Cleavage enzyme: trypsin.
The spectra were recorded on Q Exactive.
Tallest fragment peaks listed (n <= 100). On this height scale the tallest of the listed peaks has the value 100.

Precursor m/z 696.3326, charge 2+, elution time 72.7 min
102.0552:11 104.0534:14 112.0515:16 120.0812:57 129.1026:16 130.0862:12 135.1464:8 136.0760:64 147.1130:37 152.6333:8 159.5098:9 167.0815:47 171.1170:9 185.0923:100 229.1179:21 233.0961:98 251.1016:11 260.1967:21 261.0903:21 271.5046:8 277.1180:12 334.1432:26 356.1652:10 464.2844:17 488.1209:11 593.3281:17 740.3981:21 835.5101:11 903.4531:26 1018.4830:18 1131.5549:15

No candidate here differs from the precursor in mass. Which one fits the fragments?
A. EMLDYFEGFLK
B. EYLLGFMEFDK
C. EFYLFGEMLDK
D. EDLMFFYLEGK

Option A, EMLDYFEGFLK. How many b and y ions does each candidate match? 9 for A, 1 for B, 2 for C and 2 for D.

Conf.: 99%
Peak assignments: 102.0552 is a1, 104.0534 is M immonium, 120.0812 is F immonium, 129.1026 is y1-H2O, 130.0862 is y1-NH3, 136.0760 is Y immonium, 147.1130 is y1, 229.1179 is internal LD, 233.0961 is a2, 260.1967 is y2, 261.0903 is b2, 277.1180 is internal FE, 356.1652 is b3-H2O, 464.2844 is y4, 593.3281 is y5, 740.3981 is y6, 903.4531 is y7, 1018.4830 is y8, 1131.5549 is y9